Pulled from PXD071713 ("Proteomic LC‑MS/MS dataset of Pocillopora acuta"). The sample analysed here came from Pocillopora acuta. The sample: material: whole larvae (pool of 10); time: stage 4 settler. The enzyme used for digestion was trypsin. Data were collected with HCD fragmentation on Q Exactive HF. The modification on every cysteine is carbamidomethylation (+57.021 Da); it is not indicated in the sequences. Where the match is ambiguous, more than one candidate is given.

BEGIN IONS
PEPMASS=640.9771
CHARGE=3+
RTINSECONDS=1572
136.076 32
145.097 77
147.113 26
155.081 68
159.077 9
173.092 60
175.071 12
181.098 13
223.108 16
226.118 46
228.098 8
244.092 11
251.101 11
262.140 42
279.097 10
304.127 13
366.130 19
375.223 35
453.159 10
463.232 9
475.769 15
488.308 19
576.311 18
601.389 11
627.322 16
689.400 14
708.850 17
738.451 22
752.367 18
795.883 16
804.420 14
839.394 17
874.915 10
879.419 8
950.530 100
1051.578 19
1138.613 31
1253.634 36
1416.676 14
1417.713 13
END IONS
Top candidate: ATASSSYDSTPDHLIIDK - firm, 99%
PTMs: none | Explained intensity: 90% | Backbone bonds with an ion: 15 of 17 | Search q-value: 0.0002 | Measured neutral mass: 1919.909 Da | Order not fixed by the main ion series: A1-T2, P11-D12
Ions assigned:
| m/z | ion |
|---|---|
| 147.113 | y_1 |
| 262.140 | y_2 |
| 375.223 | y_3 |
| 488.308 | y_4 |
| 601.389 | y_5 |
| 738.451 | y_6 |
| 950.530 | y_8 |
| 475.769 | y_8++ |
| 1051.578 | y_9 |
| 1138.613 | y_10 |
| 1253.634 | y_11 |
| 627.322 | y_11++ |
| 708.850 | y_12++ |
| 752.367 | y_13++ |
| 795.883 | y_14++ |
| 839.394 | y_15++ |
| 874.915 | y_16++ |
| 173.092 | b_2 |
| 155.081 | b_2-H2O |
| 226.118 | b_3-H2O |
| 145.097 | a_2 |
| 159.077 | internal AS |
| 175.071 | internal SS |
| 223.108 | internal SY-CO |
| 251.101 | internal SY |
| 279.097 | internal YD |
| 366.130 | internal SYD |
| 453.159 | internal SSYD |
| 463.232 | internal PDHL |
| 576.311 | internal PDHLI |
| 689.400 | internal PDHLII |
| 136.076 | immonium Y |